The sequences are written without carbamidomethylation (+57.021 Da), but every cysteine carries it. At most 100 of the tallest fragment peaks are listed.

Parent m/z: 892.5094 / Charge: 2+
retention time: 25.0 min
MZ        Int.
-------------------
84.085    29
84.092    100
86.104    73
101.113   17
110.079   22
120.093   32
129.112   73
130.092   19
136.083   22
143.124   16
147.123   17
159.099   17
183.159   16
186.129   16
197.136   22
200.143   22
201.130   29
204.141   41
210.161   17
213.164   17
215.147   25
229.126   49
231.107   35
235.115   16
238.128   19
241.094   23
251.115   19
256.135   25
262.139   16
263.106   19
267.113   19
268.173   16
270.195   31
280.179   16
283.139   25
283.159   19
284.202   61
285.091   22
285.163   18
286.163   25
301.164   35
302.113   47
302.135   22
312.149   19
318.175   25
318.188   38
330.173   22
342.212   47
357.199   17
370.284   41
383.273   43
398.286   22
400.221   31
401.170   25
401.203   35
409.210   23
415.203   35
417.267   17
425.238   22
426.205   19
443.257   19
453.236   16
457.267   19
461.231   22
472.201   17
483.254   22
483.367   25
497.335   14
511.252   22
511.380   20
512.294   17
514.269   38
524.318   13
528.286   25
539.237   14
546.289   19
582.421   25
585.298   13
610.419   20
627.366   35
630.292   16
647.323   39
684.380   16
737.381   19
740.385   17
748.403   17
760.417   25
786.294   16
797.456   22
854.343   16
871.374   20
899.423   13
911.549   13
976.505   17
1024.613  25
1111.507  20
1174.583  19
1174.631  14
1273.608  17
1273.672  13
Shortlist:
- KVGILVWDLITEVNGK (99%)
Modified residues: none | Precursor error: -11.3 ppm | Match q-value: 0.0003 | Protein: HtrA (htrA, A0A5P6A7K8) | Position in protein: 311-326 | Protein's organism: Helicobacter pylori | Stretches of unproven order: K1-I4, W7-D8, G15-K16
Annotated peaks: 204.141: y2+, 318.175: y3+, 546.289: y5+, 647.323: y6+, 760.417: y7+, 1174.631: y10+, 1273.672: y11+, 398.286: b4+, 511.380: b5+, 610.419: b6+, 911.549: b8+, 1024.613: b9+, 684.380: b12++, 400.221: y4-NH3+, 528.286: y5-H2O+, 630.292: y6-NH3+, 210.161: b2-H2O+, 268.173: b3-NH3+, 370.284: a4+, 483.367: a5+

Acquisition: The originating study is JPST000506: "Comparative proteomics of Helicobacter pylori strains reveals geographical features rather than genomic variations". Conditions of this sample: organism: Helicobacter pylori. Proteolytic enzyme: trypsin.